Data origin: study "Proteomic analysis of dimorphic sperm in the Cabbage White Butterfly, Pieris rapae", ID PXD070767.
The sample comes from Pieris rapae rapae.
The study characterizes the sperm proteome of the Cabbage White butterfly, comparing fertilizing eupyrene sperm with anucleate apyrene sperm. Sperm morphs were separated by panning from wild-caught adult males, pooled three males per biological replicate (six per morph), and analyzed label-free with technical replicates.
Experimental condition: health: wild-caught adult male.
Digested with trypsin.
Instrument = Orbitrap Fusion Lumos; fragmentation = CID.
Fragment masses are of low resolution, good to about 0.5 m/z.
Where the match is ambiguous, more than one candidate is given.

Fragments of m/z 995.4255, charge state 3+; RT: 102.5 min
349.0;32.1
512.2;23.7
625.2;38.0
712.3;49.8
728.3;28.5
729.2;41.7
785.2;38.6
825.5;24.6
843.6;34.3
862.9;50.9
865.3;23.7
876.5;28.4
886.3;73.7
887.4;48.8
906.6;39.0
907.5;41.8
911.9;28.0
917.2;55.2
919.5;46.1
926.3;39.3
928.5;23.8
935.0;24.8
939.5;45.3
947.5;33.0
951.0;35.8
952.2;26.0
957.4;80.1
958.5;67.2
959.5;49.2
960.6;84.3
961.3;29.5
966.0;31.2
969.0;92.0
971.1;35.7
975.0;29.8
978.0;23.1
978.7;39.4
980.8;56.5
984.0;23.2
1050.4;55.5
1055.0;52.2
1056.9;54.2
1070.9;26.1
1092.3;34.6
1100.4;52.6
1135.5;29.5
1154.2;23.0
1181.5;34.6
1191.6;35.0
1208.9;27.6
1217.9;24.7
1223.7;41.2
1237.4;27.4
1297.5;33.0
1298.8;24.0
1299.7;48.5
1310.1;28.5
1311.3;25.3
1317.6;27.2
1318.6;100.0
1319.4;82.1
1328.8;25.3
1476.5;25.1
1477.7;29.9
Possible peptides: {"[+57.0215]-GC[+57.0215]LPNLNMFQDEYEC[+57.0215]VATC[+57.0215]IYSSR": "about even, 40%"}
Neutral mass: 2983.255 Da
Peak annotations: 349.0 (y3 +SSR) | 512.2 (y4 +Y) | 625.2 (y5 +I) | 785.2 (y6 +C[+57.0215]) | 886.3 (y7 +T) | 1298.8 (y21^2) | 712.3 (b6) | 1476.5 (b12) | 1050.4 (b17^2) | 1100.4 (b18^2 +T) | 1237.4 (b20^2 +C[+57.0215]I) | 1318.6 (b21^2 +Y) | 1070.9 (y17-18^2) | 957.4 (y8 or b8) | 887.4 (y7 M+1)